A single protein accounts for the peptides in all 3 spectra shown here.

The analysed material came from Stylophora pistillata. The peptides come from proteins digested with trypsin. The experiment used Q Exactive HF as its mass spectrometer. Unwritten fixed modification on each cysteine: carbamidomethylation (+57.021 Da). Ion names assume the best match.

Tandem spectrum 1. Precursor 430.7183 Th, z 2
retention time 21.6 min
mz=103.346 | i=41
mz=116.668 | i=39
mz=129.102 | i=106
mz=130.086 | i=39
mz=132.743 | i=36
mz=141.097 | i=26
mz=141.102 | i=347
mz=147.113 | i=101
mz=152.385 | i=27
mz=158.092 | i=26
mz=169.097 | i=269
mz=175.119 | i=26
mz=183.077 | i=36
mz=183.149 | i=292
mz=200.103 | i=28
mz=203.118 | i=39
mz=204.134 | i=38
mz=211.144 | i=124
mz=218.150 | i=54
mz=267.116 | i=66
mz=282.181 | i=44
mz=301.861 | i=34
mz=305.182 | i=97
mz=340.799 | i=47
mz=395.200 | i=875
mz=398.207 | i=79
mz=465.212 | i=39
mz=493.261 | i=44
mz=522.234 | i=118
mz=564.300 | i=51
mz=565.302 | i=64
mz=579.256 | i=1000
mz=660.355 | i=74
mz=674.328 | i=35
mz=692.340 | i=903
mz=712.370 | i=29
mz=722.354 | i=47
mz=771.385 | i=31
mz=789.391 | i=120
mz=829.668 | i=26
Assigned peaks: y1 +K = 147.113 | y3 +GT = 305.182 | y4 +C = 465.212 | y5 +G = 522.234 | y6 +G = 579.256 | y7 +L = 692.340 | y8 +P = 789.391 | y8 2+ = 395.200 | b2 +AP = 169.097 | b3 +L = 282.181 | y1-H2O = 129.102 | y1-NH3 = 130.086 | y7-H2O = 674.328 | y8-H2O = 771.385 | a2 = 141.102 | int(PL-CO) = 183.149 | int(PL) = 211.144
Suggested sequence: APLGGCGTK - very high

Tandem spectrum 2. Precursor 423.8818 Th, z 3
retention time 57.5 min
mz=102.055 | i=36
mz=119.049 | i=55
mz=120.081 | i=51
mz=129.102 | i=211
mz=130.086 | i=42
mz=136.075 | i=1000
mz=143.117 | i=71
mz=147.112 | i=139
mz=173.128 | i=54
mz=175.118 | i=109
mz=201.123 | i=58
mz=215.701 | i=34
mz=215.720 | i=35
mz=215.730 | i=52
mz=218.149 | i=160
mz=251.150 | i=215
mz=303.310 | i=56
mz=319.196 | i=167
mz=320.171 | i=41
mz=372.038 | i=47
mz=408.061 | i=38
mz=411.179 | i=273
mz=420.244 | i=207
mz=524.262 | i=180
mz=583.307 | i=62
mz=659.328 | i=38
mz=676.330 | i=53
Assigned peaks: y1 +K = 147.112 | y2 +A = 218.149 | y3 +T = 319.196 | y4 +T = 420.244 | y5 +Y = 583.307 | b2 +LH = 251.150 | b3 +C = 411.179 | b4 +L = 524.262 | y1-H2O = 129.102 | y1-NH3 = 130.086 | y2-NH3 = 201.123 | Y immonium = 136.075
Suggested sequence: LHCLYYTTAK - very high

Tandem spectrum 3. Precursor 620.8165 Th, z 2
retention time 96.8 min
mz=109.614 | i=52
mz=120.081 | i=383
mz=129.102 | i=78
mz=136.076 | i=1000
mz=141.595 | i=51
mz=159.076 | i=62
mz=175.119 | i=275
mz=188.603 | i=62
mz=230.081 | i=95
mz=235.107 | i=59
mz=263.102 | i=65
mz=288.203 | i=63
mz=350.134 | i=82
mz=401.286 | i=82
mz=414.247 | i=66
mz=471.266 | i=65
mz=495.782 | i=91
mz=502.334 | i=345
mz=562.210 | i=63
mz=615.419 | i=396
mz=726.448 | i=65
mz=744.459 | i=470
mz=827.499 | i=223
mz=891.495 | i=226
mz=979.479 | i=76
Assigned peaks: y1 +R = 175.119 | y2 +I = 288.203 | y3 +L = 401.286 | y4 +T = 502.334 | y5 +L = 615.419 | y6 +E = 744.459 | y7 +M[Oxidation] = 891.495 | b3 +ADY = 350.134 | y6-H2O = 726.448 | y7-CH4SO = 827.499 | b5-CH4SO = 562.210 | a2 = 159.076 | Y immonium = 136.076
Suggested sequence: ADYM[Oxidation]ELTLIR - very high

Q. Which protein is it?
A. Zona pellucida sperm-binding protein 2 (ZP2, A0A2B4RGS2).

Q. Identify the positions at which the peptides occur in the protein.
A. ADYMELTLIR (41-50), APLGGCGTK (82-90), LHCLYYTTAK (124-133).

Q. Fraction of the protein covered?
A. 29 of its 353 residues (8%).